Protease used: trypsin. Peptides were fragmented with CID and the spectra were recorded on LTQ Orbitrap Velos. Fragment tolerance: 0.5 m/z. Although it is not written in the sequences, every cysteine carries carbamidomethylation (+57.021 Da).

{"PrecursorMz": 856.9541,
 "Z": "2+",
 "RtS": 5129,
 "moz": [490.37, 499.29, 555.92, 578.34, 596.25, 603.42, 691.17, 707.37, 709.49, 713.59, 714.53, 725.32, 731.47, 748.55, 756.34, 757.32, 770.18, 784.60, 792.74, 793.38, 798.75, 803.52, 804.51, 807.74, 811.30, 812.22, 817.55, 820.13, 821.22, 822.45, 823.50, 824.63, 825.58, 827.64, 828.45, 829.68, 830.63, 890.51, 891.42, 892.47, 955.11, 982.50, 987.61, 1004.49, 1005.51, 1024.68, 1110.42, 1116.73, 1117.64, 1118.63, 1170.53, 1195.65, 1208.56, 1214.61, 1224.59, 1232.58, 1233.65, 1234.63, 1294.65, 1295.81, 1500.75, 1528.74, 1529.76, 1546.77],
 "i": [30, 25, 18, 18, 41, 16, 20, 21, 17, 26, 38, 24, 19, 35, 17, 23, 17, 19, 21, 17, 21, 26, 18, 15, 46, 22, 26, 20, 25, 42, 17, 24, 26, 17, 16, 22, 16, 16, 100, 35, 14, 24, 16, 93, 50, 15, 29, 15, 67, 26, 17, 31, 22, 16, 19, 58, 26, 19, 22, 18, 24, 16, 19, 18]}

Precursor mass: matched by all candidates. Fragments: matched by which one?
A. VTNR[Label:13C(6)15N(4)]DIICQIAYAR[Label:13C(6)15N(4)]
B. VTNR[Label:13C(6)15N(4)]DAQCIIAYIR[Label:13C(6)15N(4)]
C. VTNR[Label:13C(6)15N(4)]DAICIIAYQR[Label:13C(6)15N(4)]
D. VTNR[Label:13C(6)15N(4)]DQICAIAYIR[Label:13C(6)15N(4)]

VTNR[Label:13C(6)15N(4)]DIICQIAYAR[Label:13C(6)15N(4)], labeled A.

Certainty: 99%
Interpreted peaks: 490.37: y4, 603.42: y5, 731.47: y6, 891.42: y7, 1004.49: y8, 1117.64: y9, 1232.58: y10, 596.25: b5, 709.49: b6, 822.45: b7, 982.50: b8, 1110.42: b9, 555.92: b9^2, 1294.65: b11, 1528.74: b13, 1214.61: y10-18, 578.34: b5-18, 1500.75: a13, 823.50: b7+i, 892.47: y7+i, 1005.51: y8+i, 1118.63: y9+i, 1233.65: y10+i, 1295.81: b11+i, 1529.76: b13+i